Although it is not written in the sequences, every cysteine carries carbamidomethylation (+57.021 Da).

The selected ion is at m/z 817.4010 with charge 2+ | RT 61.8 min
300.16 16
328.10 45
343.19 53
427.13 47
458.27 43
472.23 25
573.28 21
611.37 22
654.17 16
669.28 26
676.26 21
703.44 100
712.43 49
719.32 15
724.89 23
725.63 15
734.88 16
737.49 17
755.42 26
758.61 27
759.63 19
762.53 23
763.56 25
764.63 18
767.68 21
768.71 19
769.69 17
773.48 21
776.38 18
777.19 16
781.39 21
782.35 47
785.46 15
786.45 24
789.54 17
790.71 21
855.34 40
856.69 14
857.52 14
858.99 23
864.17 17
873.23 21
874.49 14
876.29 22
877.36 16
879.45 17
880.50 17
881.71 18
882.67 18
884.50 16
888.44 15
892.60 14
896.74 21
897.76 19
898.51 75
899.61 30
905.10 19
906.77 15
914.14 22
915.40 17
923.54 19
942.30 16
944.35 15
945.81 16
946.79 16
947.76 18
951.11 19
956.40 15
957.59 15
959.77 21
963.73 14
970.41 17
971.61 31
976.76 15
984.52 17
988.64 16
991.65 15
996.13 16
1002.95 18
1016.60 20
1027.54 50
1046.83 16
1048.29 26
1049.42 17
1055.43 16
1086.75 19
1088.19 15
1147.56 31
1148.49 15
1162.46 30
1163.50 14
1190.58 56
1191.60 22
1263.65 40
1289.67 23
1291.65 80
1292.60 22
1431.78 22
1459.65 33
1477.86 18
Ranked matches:
1. [Formyl]-AEVVYEWTREPAR [0.90]
PTMs: formylation on the N-terminus
Chemical formula: C73H108N20O23
Monoisotopic mass: 1632.7896 Da
Error: -1.3 ppm
Share of listed intensity explained: 23%
Backbone bonds with an ion: 7 of 12
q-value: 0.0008
Source protein: Gamma-aminobutyric acid receptor subunit alpha-1 (Gabra1, P62812)
Residues: 191-203
Protein's organism: Mus musculus
Measured neutral mass: 1632.787 Da
Peak assignments:
300.16 a3
328.10 b3
343.19 y3
427.13 b4
458.27 y7²⁺
472.23 y4
703.44 y11²⁺
719.32 b6
915.40 y7
1162.46 b9
1163.50 b9 isotope
1291.65 b10
1292.60 b10 isotope
1459.65 b12

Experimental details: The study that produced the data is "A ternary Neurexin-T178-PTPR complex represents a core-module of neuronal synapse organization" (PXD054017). Species listed for the study: Mus musculus and Rattus norvegicus. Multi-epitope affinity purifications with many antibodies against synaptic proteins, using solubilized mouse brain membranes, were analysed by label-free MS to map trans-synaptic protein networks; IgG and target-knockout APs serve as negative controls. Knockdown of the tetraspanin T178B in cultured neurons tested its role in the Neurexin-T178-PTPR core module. The peptides come from proteins digested with trypsin. Fragments were measured at unit resolution, so match them within 0.5 m/z.